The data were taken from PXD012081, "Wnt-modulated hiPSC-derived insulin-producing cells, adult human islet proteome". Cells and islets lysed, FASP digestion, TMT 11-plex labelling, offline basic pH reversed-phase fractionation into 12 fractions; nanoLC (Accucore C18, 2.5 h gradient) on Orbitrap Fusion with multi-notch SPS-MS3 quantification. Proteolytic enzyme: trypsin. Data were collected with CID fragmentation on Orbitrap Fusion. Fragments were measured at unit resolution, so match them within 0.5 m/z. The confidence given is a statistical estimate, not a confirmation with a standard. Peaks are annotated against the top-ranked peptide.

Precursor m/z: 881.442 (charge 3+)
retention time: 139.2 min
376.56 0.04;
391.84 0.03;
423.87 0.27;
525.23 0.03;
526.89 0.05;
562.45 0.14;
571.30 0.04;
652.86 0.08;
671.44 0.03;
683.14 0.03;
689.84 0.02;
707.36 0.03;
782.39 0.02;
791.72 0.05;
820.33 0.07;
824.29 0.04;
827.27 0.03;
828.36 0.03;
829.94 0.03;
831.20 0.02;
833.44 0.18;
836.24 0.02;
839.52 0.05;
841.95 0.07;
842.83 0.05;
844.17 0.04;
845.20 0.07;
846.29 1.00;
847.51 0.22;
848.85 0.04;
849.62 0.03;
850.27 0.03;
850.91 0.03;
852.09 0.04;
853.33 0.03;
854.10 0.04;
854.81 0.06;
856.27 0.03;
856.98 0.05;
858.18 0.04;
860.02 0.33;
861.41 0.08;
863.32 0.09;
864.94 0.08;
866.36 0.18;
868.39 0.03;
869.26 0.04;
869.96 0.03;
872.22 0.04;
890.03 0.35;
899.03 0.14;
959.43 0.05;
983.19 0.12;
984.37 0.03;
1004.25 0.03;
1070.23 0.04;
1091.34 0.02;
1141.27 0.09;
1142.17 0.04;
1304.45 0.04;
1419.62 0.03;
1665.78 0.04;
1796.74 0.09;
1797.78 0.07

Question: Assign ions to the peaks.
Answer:
- y5²⁺, 423.87
- b9-H2O²⁺, 562.45
- b9²⁺, 571.30
- b10²⁺, 652.86
- b5, 707.36
- b12²⁺, 791.72
- b6, 820.33
- b13-H2O²⁺, 833.44
- y5, 846.29
- b14-H2O²⁺, 890.03
- b14²⁺, 899.03
- y6, 959.43
- b7, 983.19
- b7 iso1, 984.37
- b9, 1141.27
- b9 iso1, 1142.17
- b10, 1304.45
- b11, 1419.62
- b14, 1796.74
- b14 iso1, 1797.78

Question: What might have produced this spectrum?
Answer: [TMT6plex]-AAGYDLYSAYDYTIPPM[Oxidation]EK[TMT6plex] - very strong, 99%